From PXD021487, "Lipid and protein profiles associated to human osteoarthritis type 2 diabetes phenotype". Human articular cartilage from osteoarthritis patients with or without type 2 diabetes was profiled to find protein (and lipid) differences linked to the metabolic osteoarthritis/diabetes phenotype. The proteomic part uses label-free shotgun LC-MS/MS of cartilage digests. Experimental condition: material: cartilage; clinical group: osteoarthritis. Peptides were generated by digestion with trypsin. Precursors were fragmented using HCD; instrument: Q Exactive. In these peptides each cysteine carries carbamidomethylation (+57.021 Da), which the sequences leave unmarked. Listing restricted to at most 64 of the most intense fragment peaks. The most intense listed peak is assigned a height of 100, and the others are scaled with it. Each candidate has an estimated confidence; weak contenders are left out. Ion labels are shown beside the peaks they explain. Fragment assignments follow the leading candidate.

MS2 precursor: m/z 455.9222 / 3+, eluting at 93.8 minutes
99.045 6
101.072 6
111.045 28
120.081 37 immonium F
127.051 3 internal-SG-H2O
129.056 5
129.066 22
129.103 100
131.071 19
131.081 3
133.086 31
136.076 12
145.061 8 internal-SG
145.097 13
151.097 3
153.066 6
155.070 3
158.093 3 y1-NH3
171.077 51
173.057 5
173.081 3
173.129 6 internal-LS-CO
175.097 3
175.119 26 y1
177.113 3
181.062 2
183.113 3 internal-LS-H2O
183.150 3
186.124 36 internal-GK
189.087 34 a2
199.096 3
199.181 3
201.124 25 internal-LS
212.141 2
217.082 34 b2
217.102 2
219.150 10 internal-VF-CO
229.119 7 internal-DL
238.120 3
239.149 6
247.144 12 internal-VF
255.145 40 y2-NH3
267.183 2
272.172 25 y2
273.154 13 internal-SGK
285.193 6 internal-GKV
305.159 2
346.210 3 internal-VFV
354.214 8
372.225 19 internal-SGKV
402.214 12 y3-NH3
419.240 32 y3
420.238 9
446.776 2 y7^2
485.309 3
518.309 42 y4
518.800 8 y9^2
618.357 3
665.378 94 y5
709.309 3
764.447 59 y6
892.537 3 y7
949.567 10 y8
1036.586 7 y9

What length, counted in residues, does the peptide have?
12 residues.

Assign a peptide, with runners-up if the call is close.
TDLSGKVFVFPR [very high]